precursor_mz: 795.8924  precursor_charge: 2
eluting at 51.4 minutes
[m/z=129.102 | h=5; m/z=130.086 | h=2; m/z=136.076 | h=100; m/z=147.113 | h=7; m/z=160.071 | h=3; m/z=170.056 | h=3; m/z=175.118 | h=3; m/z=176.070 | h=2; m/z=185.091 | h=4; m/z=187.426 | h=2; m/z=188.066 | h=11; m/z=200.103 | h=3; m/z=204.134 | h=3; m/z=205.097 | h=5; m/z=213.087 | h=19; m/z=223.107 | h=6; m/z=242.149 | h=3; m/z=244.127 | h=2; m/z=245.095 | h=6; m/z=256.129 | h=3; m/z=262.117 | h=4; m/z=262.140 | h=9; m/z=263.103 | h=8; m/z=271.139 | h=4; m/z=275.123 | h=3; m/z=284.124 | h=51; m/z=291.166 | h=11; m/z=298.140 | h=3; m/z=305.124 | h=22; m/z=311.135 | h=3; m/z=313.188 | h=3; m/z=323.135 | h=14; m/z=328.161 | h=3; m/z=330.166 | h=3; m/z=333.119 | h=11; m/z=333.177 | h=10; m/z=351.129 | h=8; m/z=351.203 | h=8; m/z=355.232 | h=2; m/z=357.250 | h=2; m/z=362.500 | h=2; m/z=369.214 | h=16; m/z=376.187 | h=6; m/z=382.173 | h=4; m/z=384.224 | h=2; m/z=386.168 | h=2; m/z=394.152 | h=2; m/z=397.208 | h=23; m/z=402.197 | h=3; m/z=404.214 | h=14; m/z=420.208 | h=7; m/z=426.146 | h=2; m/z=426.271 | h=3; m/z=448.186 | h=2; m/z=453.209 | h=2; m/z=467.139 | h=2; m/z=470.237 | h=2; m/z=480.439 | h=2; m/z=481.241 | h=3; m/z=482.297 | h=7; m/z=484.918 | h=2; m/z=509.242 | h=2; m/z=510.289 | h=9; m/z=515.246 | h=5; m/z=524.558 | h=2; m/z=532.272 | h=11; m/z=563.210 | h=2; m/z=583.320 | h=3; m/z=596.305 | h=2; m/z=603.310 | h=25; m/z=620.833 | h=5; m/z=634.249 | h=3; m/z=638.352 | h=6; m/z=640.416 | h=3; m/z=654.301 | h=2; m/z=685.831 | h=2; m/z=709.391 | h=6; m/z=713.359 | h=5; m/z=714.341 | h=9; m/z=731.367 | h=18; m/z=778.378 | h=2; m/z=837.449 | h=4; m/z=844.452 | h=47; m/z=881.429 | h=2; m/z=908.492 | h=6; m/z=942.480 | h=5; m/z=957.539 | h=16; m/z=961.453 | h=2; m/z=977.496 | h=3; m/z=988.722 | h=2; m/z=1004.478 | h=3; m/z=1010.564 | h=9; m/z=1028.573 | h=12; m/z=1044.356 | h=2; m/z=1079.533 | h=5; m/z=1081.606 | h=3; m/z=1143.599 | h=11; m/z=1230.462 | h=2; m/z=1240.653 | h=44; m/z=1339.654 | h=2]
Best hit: (+43.01)-GSYPDAILQAQAADK
Certainty: secure
Other contenders: none
Modifications: carbamylation on the N-terminus; Chemical formula: C68H107N19O25; Bonds covered: 13 of 14; Measured neutral mass: 1589.770 Da
Fragment matches: 129.10 -> y1-H2O; 130.09 -> y1-NH3; 136.08 -> Imm-Y; 147.11 -> y1; 160.07 -> a2; 170.06 -> b2-H2O; 185.09 -> int. PD-CO; 188.07 -> b2; 200.10 -> int. QA; 213.09 -> int. PD; 242.15 -> int. LQ; 244.13 -> y2-H2O; 262.14 -> y2; 271.14 -> int. AQA; 284.12 -> int. PDA; 313.19 -> int. LQA; 323.14 -> a3; 328.16 -> int. QAQ; 333.12 -> b3-H2O; 333.18 -> y3; 351.13 -> b3; 355.23 -> int. ILQ; 386.17 -> int. QAAD; 397.21 -> int. PDAI; 404.21 -> y4; 426.27 -> int. AILQ; 448.19 -> b4; 510.29 -> int. PDAIL; 515.25 -> y5-NH3; 532.27 -> y5; 563.21 -> b5; 603.31 -> y6; 620.83 -> y12++; 634.25 -> b6; 638.35 -> int. PDAILQ; 713.36 -> y7-H2O; 714.34 -> y7-NH3; 731.37 -> y7; 844.45 -> y8; 957.54 -> y9; 1010.56 -> y10-H2O; 1028.57 -> y10; 1143.60 -> y11; 1240.65 -> y12

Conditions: The sample under study is from Homo sapiens. Experimental condition: clinical group: histologically normal; time: adult; material: monocytes; extract: basic reversed-phase peptide fractionation; method: basic reversed-phase fractionation, LTQ Orbitrap Elite; fraction: 16. The protease here was trypsin. Fragmentation type: HCD.